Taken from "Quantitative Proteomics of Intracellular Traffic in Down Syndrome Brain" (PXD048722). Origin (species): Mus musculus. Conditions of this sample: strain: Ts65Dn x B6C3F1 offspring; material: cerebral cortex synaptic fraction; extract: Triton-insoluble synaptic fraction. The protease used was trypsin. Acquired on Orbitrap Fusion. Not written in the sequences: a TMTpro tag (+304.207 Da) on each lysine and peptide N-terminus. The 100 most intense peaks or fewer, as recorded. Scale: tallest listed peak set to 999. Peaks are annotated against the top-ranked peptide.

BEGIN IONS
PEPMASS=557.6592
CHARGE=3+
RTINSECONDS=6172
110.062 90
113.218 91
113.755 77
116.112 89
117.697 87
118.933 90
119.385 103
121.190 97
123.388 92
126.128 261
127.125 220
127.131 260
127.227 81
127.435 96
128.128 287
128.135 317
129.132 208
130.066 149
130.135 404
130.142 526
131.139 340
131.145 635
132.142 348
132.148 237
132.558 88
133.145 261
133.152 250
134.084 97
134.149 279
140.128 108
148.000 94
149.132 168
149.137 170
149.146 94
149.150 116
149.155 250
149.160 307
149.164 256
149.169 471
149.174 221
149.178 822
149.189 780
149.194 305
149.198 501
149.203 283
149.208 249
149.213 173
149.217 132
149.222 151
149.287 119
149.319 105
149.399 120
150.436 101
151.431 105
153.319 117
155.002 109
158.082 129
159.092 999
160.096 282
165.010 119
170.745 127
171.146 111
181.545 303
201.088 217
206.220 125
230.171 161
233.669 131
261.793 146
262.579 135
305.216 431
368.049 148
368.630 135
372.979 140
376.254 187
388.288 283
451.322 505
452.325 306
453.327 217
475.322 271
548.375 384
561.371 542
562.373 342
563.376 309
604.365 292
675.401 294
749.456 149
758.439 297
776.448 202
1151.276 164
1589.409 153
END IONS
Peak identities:
tag reporter 126.13
tag reporter 127.13
tag reporter 127.13
tag reporter 128.13
tag reporter 128.14
tag reporter 129.13
tag reporter 130.14
tag reporter 130.14
tag reporter 131.14
tag reporter 131.15
tag reporter 132.14
tag reporter 132.15
tag reporter 133.15
tag reporter 133.15
tag reporter 134.15
tag ion 305.22
b1 376.25
y1 451.32
y1 isotope 452.33
b2 475.32
y2 548.38
b3 604.37
b4 675.40
b5-18 758.44
b5 776.45
Peptide matches:
#1 AVEATLM(ox)SPK	firm, 99%
Elemental formula: C61[13C]14H129N13[15N]4O22S
Error: -0.7 ppm
Share of listed intensity explained: 38%
Protein: Teneurin-3 (Tenm3, Q9WTS6)
Residues: 1294-1303
Organism: Mus musculus
Observed mass: 1669.956 Da